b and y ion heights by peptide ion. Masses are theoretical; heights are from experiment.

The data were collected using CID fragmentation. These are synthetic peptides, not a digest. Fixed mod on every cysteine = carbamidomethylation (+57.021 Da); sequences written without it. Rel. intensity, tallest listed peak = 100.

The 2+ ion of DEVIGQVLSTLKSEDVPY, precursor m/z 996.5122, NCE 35
279.134	5	y2
378.202	1	y3
514.251	1	b5
622.272	1	y5
626.327	1	y11++
642.309	1	b6
675.861	2	y12++
685.880	1	b13++
709.304	3	y6
739.891	2	y13++
741.378	3	b7
750.401	2	b14++
768.401	1	y14++
807.915	10	b15++
824.943	2	y15++
837.399	10	y7
854.462	4	b8
857.449	22	b16++
874.477	2	y16++
905.975	8	b17++
941.494	5	b9
950.483	9	y8
1042.542	3	b10
1051.531	2	y9
1138.563	9	y10
1155.626	5	b11
1251.647	5	y11
1283.721	4	b12
1350.715	2	y12
1370.753	3	b13
1499.795	2	b14
1614.822	3	b15
1713.891	100	b16

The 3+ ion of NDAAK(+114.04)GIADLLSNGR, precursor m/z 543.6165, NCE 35
175.119	2	y1
230.077	17	b2
232.140	4	y2
273.653	3	y5++
301.114	17	b3
330.195	3	y6++
346.183	23	y3
372.151	15	b4
387.709	6	y7++
392.701	4	b7++
423.227	6	y8++
428.220	10	b8++
433.215	100	y4
479.769	7	y9++
485.733	12	b9++
508.280	8	y10++
598.817	35	b11++
614.289	9	b5
629.349	22	y11++
642.333	15	b12++
659.383	8	y6
664.868	33	y12++
699.355	7	b13++
700.386	50	y13++
727.865	5	b14++
757.900	11	y14++
774.410	11	y7
784.395	12	b7
845.448	7	y8
855.432	5	b8
970.459	5	b9
1015.553	1	y10
1083.543	7	b10

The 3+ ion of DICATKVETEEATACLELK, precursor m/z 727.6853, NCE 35
229.118	7	b2
251.665	2	y4++
260.197	17	y2
345.168	5	b6++
367.199	5	y6++
389.149	41	b3
417.723	8	y7++
453.242	7	y8++
459.223	7	b8++
460.186	14	b4
502.324	27	y4
509.747	14	b9++
517.763	12	y9++
561.234	25	b5
574.269	17	b10++
582.284	25	y10++
632.808	10	y11++
638.790	44	b11++
662.354	100	y5
674.308	56	b12++
689.329	12	b6
697.329	15	y12++
733.391	27	y6
746.864	8	y13++
760.351	31	b14++
788.397	14	b7
834.439	97	y7
840.366	17	b15++
861.435	19	y15++
896.908	56	b16++
905.476	49	y8
917.440	36	b8
961.430	85	b17++
976.969	37	y17++
1018.487	85	b9
1034.519	12	y9
1147.530	14	b10
1163.561	8	y10
1276.573	8	b11
1347.610	7	b12
1448.657	3	b13
1519.694	5	b14

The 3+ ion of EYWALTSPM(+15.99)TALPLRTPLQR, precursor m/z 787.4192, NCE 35
293.113	1	b2
479.193	4	b3
490.804	7	y8++
547.346	3	y9++
550.230	7	b4
582.864	1	y10++
633.388	2	y11++
663.314	17	b5
755.432	33	y13++
764.361	10	b6
770.463	3	y6
798.948	42	y14++
849.472	100	y15++
851.393	3	b7
906.014	37	y16++
941.533	29	y17++
1034.572	14	y18++

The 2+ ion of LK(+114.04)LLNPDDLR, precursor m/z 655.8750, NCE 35
288.203	39	y2
356.229	25	b2
403.230	8	y3
454.764	2	b7++
469.313	34	b3
478.264	2	y8++
518.257	3	y4
582.397	33	b4
599.333	30	y9++
615.310	81	y5
696.440	35	b5
729.353	63	y6
793.493	2	b6
842.437	65	y7
908.520	5	b7
955.521	100	y8
1023.547	30	b8
1136.631	4	b9

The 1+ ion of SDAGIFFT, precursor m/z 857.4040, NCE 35
267.134	1	y2
331.125	3	b4
414.202	6	y3
444.209	26	b5
584.308	3	y5
591.277	49	b6
655.345	5	y6
738.346	100	b7

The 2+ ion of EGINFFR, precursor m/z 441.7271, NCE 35
175.119	18	y1
187.071	1	b2
292.153	2	y4++
300.155	2	b3
322.187	100	y2
348.695	6	y5++
469.256	48	y3
583.299	27	y4
696.383	2	y5

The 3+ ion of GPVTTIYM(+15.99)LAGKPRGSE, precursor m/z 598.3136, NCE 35
254.150	4	b3
337.185	3	y6++
355.198	3	b4
365.696	5	y7++
401.214	2	y8++
456.245	3	b5
457.756	2	y9++
531.274	8	y10++
545.268	10	y5
569.329	8	b6
612.806	31	y11++
669.348	24	y12++
673.363	1	y6
719.872	45	y13++
730.384	3	y7
732.393	2	b7
770.395	100	y14++
801.421	2	y8
819.930	28	y15++
823.440	3	b16++